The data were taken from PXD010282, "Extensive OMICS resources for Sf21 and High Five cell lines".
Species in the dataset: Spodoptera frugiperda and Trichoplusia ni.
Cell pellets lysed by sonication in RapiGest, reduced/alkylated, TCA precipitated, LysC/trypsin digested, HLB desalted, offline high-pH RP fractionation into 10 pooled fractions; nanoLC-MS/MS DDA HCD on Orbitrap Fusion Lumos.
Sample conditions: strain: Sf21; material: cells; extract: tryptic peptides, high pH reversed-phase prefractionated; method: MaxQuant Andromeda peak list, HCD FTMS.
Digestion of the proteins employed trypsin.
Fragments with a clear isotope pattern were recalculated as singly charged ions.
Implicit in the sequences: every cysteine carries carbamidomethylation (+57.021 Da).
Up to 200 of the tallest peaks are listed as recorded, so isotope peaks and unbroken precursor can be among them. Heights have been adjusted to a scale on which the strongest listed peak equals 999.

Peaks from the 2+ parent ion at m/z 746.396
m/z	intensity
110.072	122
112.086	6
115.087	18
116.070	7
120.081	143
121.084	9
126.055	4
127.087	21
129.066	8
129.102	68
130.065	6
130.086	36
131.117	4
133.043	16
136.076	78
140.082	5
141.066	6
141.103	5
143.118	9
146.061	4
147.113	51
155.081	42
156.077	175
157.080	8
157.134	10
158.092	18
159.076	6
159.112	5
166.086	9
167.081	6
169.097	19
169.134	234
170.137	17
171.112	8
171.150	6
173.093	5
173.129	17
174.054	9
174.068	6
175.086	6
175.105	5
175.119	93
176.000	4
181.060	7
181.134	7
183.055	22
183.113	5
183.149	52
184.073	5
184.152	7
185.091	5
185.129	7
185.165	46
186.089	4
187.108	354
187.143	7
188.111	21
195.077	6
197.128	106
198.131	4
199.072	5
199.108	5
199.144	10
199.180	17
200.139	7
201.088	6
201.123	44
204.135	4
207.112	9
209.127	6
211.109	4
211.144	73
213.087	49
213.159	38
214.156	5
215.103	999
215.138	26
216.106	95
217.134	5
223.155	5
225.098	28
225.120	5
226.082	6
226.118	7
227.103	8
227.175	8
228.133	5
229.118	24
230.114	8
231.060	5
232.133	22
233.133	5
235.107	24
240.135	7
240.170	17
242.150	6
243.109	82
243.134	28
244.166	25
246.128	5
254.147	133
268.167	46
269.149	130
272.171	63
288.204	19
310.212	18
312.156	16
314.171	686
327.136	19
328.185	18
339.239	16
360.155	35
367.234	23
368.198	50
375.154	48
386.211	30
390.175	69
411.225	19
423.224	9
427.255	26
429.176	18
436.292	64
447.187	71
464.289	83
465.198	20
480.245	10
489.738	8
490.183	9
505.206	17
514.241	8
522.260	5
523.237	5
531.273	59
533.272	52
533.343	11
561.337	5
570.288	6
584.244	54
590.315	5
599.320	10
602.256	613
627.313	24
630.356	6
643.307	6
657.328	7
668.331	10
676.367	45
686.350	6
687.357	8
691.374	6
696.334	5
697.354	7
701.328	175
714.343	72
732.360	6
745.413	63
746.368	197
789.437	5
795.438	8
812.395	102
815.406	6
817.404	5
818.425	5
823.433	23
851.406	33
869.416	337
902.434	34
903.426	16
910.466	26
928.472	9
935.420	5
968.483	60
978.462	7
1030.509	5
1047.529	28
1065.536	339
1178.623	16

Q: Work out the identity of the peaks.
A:
156.08,y(1)
243.11,y(2)
390.18,y(3)
505.21,y(4)
602.26,y(5)
812.40,y(7)
869.42,y(8)
968.48,y(9)
1065.54,y(10)
533.27,y(10)^2
1178.62,y(11)
215.10,b(2)
314.17,b(3)
427.26,b(4)
225.10,y(2)-18
584.24,y(5)-18
851.41,y(8)-18
1047.53,y(10)-18
187.11,a(2)
127.09,int(GP-28)
155.08,int(GP)
169.13,int(PV-28)
171.15,int(VV-28)
183.15,int(LP-28)
185.09,int(PD-28)
185.17,int(VL-28)
197.13,int(PV)
199.14,int(VV)
207.11,int(FS-28)
211.14,int(LP)
213.09,int(PD)
213.16,int(VL)
235.11,int(FS)
268.17,int(GPL)
310.21,int(VLP)
360.16,int(PDF)
367.23,int(LPVG)
423.22,int(PLPD)
447.19,int(PDFS)
464.29,int(PVGPL)
561.34,int(PVGPLP)
570.29,int(PLPDF)
657.33,int(PLPDFS)
110.07,imm H
120.08,imm F
121.08,imm F 13C
157.08,y(1) 13C
170.14,int(PV-28) 13C
184.15,int(LP-28) 13C
188.11,a(2) 13C
198.13,int(PV) 13C
216.11,b(2) 13C

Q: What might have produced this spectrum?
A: DVVLPVGPLPDFSH (secure)